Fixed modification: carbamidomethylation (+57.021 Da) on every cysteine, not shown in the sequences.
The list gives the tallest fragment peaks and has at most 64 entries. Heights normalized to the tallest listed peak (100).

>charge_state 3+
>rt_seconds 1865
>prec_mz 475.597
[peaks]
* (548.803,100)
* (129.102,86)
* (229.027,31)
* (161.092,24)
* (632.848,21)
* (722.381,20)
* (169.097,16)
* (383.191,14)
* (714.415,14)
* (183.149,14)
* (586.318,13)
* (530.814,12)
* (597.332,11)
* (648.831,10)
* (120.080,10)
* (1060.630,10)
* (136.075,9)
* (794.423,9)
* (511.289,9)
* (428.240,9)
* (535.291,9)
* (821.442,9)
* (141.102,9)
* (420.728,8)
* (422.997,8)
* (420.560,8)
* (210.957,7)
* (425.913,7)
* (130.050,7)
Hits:
1) KSSPSVKPAVDPAAA, probability 0.90
Mods: none; Molecular formula: C62H105N17O21; Calculated monoisotopic mass: 1423.7671 Da; Matched intensity: 43%; Protein: Anamorsin (CIAPIN1, Q6FI81); Location: 181-195; Organism: Homo sapiens; Order not fixed by the main ion series: K1-V6, P8-D11
Annotation:
141.102  internal PA-CO
161.092  y2
169.097  internal PA
383.191  b4-NH3
548.803  b11++
586.318  b6
597.332  b12++
632.848  b13++
714.415  b7

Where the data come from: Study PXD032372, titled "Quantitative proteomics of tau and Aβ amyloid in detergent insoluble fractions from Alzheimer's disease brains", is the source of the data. The sample comes from Homo sapiens. Conditions of this sample: material: frontal cortex; clinical group: Alzheimer's disease. Protein cleavage by Lys-N. MS instrument: Orbitrap Eclipse | fragmentation: HCD.